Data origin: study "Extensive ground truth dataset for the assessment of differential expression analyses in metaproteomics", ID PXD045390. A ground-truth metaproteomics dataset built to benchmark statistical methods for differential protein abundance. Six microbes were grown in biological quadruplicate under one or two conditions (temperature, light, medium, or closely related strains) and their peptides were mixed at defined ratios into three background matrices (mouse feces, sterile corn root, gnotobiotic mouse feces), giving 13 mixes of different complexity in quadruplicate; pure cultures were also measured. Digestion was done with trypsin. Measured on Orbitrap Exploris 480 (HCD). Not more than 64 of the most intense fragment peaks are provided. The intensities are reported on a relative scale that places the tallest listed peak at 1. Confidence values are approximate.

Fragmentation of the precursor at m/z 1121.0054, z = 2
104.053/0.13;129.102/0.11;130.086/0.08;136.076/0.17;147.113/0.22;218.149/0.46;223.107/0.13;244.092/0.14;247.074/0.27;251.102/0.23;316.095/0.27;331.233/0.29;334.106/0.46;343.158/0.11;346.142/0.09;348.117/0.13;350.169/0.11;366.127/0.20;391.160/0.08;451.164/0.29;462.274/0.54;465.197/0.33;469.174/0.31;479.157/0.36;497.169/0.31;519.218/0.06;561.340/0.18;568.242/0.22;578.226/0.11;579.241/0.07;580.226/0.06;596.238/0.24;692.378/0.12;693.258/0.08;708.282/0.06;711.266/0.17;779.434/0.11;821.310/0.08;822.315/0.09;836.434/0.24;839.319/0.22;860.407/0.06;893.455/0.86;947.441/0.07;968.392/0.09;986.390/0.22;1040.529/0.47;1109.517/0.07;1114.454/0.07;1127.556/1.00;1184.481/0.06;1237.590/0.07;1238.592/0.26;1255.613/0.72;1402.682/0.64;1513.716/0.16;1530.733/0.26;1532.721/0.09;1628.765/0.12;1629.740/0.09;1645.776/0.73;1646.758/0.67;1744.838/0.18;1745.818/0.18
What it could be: {"MDSYVDQFQSFGGSMVMLAK": "confident, 99%"}
Mods: none
Mass error: +0.5 ppm
Explained intensity: 84%
Order not shown by the fragments: M1-D2, G13-S14
Fragment assignments: 104.053 = imm(M), 129.102 = y1-H2O, 130.086 = y1-NH3, 136.076 = imm(Y), 147.113 = y1, 218.149 = y2, 223.107 = int(SY-CO), 244.092 = int(DQ), 247.074 = b2, 251.102 = int(SY), 316.095 = b3-H2O, 331.233 = y3, 334.106 = b3, 343.158 = int(VDQ), 348.117 = int(DSY-H2O), 350.169 = int(SYV), 366.127 = int(DSY), 391.160 = int(DQF), 462.274 = y4, 465.197 = int(DSYV), 469.174 = a4, 479.157 = b4-H2O, 497.169 = b4, 519.218 = int(DQFQ), 561.340 = y5, 568.242 = a5, 578.226 = b5-H2O, 596.238 = b5, 692.378 = y6, 693.258 = b6-H2O, 711.266 = b6, 821.310 = b7-H2O, 836.434 = y8, 839.319 = b7, 893.455 = y9, 986.390 = b8, 1040.529 = y10, 1114.454 = b9, 1127.556 = y11, 1238.592 = y12-NH3, 1255.613 = y12, 1402.682 = y13, 1513.716 = y14-NH3, 1530.733 = y14, 1645.776 = y15, 1744.838 = y16